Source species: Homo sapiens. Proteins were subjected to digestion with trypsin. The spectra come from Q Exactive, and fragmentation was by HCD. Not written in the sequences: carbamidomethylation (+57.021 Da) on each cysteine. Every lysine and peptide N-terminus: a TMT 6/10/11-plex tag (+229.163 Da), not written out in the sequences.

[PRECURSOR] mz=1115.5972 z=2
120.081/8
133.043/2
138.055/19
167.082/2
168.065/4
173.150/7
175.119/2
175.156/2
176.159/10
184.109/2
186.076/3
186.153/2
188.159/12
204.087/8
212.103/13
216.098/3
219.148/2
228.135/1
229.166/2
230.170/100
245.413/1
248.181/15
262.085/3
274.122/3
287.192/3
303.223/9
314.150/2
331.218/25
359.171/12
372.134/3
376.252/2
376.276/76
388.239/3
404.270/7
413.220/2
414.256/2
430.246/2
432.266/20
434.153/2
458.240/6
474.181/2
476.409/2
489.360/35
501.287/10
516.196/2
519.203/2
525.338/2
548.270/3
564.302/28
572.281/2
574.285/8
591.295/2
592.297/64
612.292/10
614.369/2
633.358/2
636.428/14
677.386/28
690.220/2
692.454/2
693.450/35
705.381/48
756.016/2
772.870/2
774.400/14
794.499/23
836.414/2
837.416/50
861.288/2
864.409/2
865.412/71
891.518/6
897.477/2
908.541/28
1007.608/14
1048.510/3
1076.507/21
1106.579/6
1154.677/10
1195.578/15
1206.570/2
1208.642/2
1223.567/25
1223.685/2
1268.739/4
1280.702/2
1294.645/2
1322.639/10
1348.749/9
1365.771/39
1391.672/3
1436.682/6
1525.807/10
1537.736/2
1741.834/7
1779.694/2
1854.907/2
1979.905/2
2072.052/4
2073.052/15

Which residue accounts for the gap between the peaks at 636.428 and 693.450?
Measured gap 57.022 versus residue mass 57.021: a match to glycine (G).

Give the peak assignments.
120.081 = immonium F, 133.043 = immonium C(cam), 184.109 = internal-PN-CO, 212.103 = internal-PN, 216.098 = internal-NT, 230.170 = intact tag, 262.085 = internal-TC, 274.122 = internal-CL, 303.223 = a1, 331.218 = b1, 359.171 = internal-PNF, 372.134 = internal-CPN, 376.276 = y1, 404.270 = a2, 414.256 = b2-H2O, 432.266 = b2, 434.153 = internal-CLC, 458.240 = internal-PNFV, 489.360 = y2, 519.203 = internal-CPNF, 564.302 = a3, 572.281 = internal-PNFVN, 574.285 = b3-H2O, 592.297 = b3, 636.428 = y3, 677.386 = a4, 693.450 = y4, 705.381 = b4, 794.499 = y5, 837.416 = a5, 865.412 = b5, 891.518 = y6-NH3, 908.541 = y6, 1007.608 = y7, 1048.510 = a7, 1076.507 = b7, 1106.579 = parent-H2O²⁺, 1154.677 = y8, 1195.578 = a8, 1223.567 = b8, 1294.645 = a9, 1322.639 = b9, 1348.749 = y10-NH3, 1365.771 = y10, 1436.682 = b10, 1525.807 = y11, 1537.736 = b11, 1741.834 = b13, 1854.907 = b14

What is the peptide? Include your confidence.
TTCLCPNFVNTGFIK [99%]

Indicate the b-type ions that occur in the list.
b1, b2, b3, b4, b5, b7, b8, b9, b10, b11, b13 and b14.

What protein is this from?
Estradiol 17-beta-dehydrogenase 11 (HSD17B11, Q8NBQ5), residues 213 to 227.